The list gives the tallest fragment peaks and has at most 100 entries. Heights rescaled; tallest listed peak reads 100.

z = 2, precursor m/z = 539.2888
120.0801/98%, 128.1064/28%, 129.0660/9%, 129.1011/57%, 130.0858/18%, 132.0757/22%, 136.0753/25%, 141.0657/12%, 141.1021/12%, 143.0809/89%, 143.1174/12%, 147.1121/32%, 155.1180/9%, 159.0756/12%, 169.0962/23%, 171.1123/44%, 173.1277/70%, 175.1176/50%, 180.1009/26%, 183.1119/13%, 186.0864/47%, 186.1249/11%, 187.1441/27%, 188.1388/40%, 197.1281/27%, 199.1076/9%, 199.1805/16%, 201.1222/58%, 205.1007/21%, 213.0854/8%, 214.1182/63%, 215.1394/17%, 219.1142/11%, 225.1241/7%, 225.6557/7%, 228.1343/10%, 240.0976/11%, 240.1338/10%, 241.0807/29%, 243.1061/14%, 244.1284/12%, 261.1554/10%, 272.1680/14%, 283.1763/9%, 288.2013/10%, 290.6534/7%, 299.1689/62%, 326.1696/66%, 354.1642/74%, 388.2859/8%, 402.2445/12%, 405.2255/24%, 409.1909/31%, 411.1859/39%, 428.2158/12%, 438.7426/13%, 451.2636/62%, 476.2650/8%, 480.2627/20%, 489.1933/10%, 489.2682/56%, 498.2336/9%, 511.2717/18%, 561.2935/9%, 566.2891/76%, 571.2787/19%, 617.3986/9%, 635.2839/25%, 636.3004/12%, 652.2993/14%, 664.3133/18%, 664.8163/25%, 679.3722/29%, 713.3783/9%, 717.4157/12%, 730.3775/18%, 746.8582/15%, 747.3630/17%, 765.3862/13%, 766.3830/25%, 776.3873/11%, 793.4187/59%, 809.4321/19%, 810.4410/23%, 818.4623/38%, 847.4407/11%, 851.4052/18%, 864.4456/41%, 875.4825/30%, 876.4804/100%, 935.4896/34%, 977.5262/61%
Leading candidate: AAAANLN(+0.98)YIR
Probability correct: 0.99
Modified residues: deamidation on N7
Molecular formula: C47H76N14O15
Error: +1.5 ppm
Intensity explained: 25%
Backbone bonds with an ion: 8 of 9
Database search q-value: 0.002
Taxon: Caenorhabditis elegans
Residues the ladder does not order: none
Peak assignments: 136.0753 is imm. Y, 143.0809 is b2, 175.1176 is y1, 186.1249 is a3, 214.1182 is b3, 288.2013 is y2, 299.1689 is int(ANL), 451.2636 is y3, 566.2891 is y4, 679.3722 is y5, 776.3873 is y6-NH3, 793.4187 is y6, 864.4456 is y7, 935.4896 is y8

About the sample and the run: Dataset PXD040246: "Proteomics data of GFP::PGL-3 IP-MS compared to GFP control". Species: Caenorhabditis elegans. Conditions of this sample: material: embryos; treatment: heat stress (26 °C); extract: GFP-Trap immunoprecipitation. Digested with trypsin. Precursors were fragmented using HCD; instrument: Orbitrap Exploris 480.